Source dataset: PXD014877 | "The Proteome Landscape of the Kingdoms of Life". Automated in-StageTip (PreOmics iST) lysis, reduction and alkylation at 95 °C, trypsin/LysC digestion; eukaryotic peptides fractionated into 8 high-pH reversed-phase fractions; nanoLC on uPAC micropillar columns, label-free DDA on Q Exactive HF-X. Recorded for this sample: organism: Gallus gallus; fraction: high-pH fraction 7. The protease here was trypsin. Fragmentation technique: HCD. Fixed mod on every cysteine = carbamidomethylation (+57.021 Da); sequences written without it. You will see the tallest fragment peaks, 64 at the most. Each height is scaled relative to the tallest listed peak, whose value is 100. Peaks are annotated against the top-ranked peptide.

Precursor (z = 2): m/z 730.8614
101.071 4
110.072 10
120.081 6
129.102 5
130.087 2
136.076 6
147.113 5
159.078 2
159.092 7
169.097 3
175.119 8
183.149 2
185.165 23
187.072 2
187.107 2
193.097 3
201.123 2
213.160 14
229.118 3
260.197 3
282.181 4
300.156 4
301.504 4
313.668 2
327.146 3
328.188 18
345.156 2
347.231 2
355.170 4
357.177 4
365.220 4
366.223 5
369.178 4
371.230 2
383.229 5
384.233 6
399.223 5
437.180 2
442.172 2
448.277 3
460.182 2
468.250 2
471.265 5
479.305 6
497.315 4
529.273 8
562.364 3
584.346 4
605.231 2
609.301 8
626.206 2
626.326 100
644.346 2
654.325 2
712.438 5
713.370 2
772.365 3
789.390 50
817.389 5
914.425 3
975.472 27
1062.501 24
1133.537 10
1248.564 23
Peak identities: Imm-Q (101.07), Imm-Y (136.08), AS internal (159.08), Imm-W (159.09), y1 (175.12), a2 (185.17), DA internal (187.07), LD-CO internal (201.12), b2 (213.16), LD internal (229.12), LDA internal (300.16), ASW-H2O internal (327.15), b3 (328.19), ASW internal (345.16), a4 (371.23), b4 (399.22), SWY internal (437.18), DASW internal (460.18), b5-H2O (468.25), y4 (529.27), y5-NH3 (609.30), y5 (626.33), b6-H2O (654.33), y6-NH3 (772.37), y6 (789.39), b7-H2O (817.39), y7 (975.47), y8 (1062.50), y9 (1133.54), y10 (1248.56)
Ranked matches: {"VLDASWYPPQER": "very strong, 99%"}
PTMs: none | Molecular formula: C67H97N17O20 | Precursor mass error: -0.9 ppm | Share of listed intensity explained: 74% | Bond coverage: 8 of 11 | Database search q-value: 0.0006 | Protein match: Thiosulfate sulfurtransferase (TST, F1NDP5) | Position in protein: 31-42 | Species: Gallus gallus | Stretches of unproven order: V1-L2, P9-E11